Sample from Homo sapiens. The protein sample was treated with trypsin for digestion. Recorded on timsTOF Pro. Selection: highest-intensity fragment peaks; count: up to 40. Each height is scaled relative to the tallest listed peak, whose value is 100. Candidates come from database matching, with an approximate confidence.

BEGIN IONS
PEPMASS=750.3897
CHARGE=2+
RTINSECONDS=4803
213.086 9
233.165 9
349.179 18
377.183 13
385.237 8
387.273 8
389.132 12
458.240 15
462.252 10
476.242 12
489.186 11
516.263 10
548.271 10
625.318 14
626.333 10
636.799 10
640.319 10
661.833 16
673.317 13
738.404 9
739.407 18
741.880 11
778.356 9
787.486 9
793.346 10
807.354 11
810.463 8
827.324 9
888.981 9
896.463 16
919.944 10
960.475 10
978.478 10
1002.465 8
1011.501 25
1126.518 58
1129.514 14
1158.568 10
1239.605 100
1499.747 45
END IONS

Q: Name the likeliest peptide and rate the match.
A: FILDDSALYLSDK (0.99)

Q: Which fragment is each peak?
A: 462.252 -> y4+ | 625.318 -> y5+ | 738.404 -> y6+ | 896.463 -> y8+ | 1011.501 -> y9+ | 1126.518 -> y10+ | 1239.605 -> y11+ | 673.317 -> b6-H2O+ | 233.165 -> a2+ | 741.880 -> precursor-NH3++ | 1499.747 -> precursor+

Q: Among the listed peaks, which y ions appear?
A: y4, y5, y6, y8, y9, y10 and y11.